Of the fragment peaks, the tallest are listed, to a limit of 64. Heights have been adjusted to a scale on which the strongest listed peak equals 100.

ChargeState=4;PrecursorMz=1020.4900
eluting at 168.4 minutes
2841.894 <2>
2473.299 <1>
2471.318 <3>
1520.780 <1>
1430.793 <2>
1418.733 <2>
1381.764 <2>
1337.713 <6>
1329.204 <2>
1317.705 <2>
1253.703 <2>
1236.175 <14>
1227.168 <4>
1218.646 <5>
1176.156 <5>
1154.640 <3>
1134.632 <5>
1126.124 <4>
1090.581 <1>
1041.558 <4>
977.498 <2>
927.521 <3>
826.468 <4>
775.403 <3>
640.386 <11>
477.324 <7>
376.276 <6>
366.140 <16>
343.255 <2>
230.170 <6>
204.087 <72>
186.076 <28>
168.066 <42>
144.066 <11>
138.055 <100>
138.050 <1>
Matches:
1. [TMT6plex]-LNDTTLQVLNTWYTK[TMT6plex] carrying about 1810 Da of N-glycan of unsettled composition, taking the precursor as the M+1 isotope peak - 90%
Neutral mass: 4077.931 Da
Labelled peaks: [(138.055, "ox HexNAc fragment"), (144.066, "ox HexNAc fragment"), (168.066, "ox HexNAc-2H2O"), (186.076, "ox HexNAc-H2O"), (204.087, "ox HexNAc"), (230.170, "whole tag"), (343.255, "b1"), (366.140, "ox HexHexNAc"), (376.276, "y1"), (477.324, "y2"), (640.386, "y3"), (826.468, "y4"), (927.521, "y5"), (1041.558, "y6"), (1134.632, "Y0^2"), (1154.640, "y7"), (1236.175, "Y1^2"), (1253.703, "y8"), (1337.713, "Y2^2"), (1381.764, "y9"), (1418.733, "Y3^2")]

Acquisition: This one is from Homo sapiens. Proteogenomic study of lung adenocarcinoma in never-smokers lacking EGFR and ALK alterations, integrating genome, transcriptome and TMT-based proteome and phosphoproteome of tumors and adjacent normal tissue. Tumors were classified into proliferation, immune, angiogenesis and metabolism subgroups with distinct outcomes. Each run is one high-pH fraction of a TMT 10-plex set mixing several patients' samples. Sample conditions: material: lung tissue; clinical group: never-smoker lung adenocarcinoma without EGFR or ALK alteration; extract: tryptic peptides, high-pH reversed-phase fraction, global proteome; fraction: 14. Proteins were proteolysed with trypsin. Note that the data were acquired on Q Exactive with HCD fragmentation.